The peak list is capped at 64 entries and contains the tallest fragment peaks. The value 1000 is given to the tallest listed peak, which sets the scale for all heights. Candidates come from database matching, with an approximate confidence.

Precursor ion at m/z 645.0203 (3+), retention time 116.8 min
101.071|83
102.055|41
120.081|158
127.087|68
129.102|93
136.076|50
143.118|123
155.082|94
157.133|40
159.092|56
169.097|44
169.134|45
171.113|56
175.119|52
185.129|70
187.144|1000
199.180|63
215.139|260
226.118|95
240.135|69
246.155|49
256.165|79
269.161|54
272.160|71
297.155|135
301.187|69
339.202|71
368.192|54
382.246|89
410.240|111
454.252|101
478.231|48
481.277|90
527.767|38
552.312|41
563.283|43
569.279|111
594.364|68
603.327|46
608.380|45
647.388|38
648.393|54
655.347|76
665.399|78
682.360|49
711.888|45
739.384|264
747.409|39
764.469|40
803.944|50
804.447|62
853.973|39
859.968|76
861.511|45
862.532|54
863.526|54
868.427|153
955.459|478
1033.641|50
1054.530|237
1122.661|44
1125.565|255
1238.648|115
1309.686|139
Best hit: TLGPAAIALAVSEGLDAHAR (99%)
Modifications: none | Elemental formula: C84H141N25O27 | Explained intensity: 73% | Backbone bonds with an ion: 16 of 19 | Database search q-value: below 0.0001 | Stretches of unproven order: T1-L2, P4-A5, A17-H18
Assignments: 102.055 -> imm(E), 127.087 -> int GP-CO, 143.118 -> int LG-CO, 155.082 -> int GP, 157.133 -> int AI-CO, 169.097 -> int PA, 171.113 -> int LG, 175.119 -> y1, 185.129 -> int AI, 187.144 -> a2, 215.139 -> b2, 226.118 -> int GPA, 240.135 -> int PAA, 246.155 -> y2, 256.165 -> int AAI, 272.160 -> b3, 297.155 -> int GPAA, 339.202 -> int LGPA, 454.252 -> y4, 478.231 -> y9++, 527.767 -> y10++, 563.283 -> y11++, 569.279 -> y5, 655.347 -> y13++, 682.360 -> y6, 711.888 -> y14++, 739.384 -> y7, 747.409 -> y15++, 859.968 -> y18++, 861.511 -> b10-H2O, 868.427 -> y8, 955.459 -> y9, 1054.530 -> y10, 1125.565 -> y11, 1238.648 -> y12, 1309.686 -> y13

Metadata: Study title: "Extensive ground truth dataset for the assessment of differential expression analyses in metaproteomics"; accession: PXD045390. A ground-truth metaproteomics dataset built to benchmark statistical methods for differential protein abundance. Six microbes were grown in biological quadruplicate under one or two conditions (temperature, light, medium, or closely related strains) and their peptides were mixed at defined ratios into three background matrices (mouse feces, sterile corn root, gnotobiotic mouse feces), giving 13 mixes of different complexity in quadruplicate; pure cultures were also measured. Enzyme: trypsin. Data were collected with HCD fragmentation on Orbitrap Exploris 480.